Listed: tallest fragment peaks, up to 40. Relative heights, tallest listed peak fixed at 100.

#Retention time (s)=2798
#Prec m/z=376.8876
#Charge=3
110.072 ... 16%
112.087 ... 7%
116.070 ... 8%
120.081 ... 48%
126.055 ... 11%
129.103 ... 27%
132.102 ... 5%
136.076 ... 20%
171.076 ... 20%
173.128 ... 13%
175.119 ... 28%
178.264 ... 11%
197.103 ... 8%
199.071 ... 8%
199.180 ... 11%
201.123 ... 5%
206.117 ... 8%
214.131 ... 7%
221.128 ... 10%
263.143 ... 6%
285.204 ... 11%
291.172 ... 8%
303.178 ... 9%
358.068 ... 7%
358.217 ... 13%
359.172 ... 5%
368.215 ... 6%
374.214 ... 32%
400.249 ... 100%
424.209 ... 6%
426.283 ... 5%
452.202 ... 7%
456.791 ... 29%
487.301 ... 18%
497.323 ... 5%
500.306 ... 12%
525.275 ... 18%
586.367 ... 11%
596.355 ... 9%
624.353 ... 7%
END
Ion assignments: 112.087 -> imm R-NH3, 173.128 -> internal SI-CO, 175.119 -> y1, 199.071 -> b2-H2O, 201.123 -> internal SI, 214.131 -> internal GR, 263.143 -> b5-H2O++, 303.178 -> y2, 374.214 -> y3, 400.249 -> y7++, 426.283 -> internal IGRV, 456.791 -> y8++, 487.301 -> y4, 500.306 -> y9++, 525.275 -> b5-H2O, 586.367 -> y5, 624.353 -> b6-H2O
Ranked matches:
  ESIGRVLAQR [0.99]
PTMs: none
Chemical formula: C47H85N17O15
Theoretical neutral mass: 1127.6411 Da
Precursor error: -0.1 ppm
Explained intensity: 53%
Bonds covered: 8 of 9
Species: Homo sapiens

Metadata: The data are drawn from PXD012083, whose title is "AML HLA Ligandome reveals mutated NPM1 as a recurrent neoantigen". Sample origin: Homo sapiens. Conditions of this sample: clinical group: acute myeloid leukemia; extract: HLA-bound peptides (immunoprecipitation). Enzyme: none (no digestion step). Fragmentation used: HCD.